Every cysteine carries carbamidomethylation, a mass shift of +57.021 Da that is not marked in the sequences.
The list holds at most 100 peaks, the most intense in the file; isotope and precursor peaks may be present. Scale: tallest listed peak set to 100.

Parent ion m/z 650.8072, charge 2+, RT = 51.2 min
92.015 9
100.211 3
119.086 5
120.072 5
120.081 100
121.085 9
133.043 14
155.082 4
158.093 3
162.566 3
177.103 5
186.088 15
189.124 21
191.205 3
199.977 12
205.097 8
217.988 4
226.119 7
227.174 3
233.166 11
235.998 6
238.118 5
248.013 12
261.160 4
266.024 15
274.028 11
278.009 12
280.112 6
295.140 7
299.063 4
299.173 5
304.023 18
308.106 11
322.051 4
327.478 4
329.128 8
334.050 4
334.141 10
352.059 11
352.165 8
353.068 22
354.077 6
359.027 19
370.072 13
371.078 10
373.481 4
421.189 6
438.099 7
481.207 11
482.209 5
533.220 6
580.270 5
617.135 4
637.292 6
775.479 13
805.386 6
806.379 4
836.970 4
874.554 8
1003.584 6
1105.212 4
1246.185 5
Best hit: FGFEVGPACFLG - 0.99
Mods: only the fixed ones
Calculated monoisotopic mass: 1299.5958 Da
Precursor mass error: +3.1 ppm
Bond coverage: 7 of 11
Residues whose order the peaks leave open: F1-G2, P7-A8, C9-F10, L11-G12
Fragment annotation:
- F immonium, 120.081
- F immonium isotope, 121.085
- C(cam) immonium, 133.043
- a2, 177.103
- y2, 189.124
- b2, 205.097
- GPA internal, 226.119
- PAC internal, 329.128
- GFE internal, 334.141
- b3, 352.165
- CFL internal, 421.189
- b4, 481.207
- b4 isotope, 482.209
- b5, 580.270
- b6, 637.292
- b8, 805.386

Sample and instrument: Sample organism: Sus scrofa domesticus. Experimental condition: material: decellularized heart extracellular matrix hydrogel. The sample was digested using trypsin. Instrument: Q Exactive HF, HCD.